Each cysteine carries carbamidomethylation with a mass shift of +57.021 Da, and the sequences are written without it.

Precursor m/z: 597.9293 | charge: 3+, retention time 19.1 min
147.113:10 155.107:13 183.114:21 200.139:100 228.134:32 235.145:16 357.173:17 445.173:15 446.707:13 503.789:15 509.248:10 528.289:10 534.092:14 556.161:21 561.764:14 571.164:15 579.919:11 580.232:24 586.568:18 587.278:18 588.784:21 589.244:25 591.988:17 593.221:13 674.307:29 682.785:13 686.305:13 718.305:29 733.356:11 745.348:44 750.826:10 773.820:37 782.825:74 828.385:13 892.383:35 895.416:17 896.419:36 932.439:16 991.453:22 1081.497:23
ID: NLEADEEVM(ox)ASSSEHK (99%)
Modified residues: oxidation on M9 | Chemical formula: C71H114N20O32S | Calculated mass: 1790.7629 Da | Precursor neutral mass: 1790.766 Da | Residues whose order the peaks leave open: N1-L2, D5-E7, S12-H15
Annotated peaks:
ion	m/z
a2	200.139
y14(2+)	782.825
y7	745.348
y14-H2O(2+)	773.820
y8	892.383
b2	228.134
y13(2+)	718.305
y6	674.307
y9	991.453
y5	587.278
b3	357.173
y8-CH4SO	828.385
y12(2+)	682.785
y13-CH4SO(2+)	686.305
y14-CH4SO(2+)	750.826
y1	147.113

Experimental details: The sample is from Toxoplasma gondii ME49. Proximity-labelling proteomics in Toxoplasma gondii to map protein neighbourhoods of the inner conoid. CF5-TurboID samples were compared with cytosolic TurboID controls, and N- and C-terminal ICAT TurboID fusions were compared with matching controls, with two to three biological replicates each. The sample: extract: streptavidin enrichment of biotinylated proteins, in-gel tryptic digest. The digest was prepared with trypsin.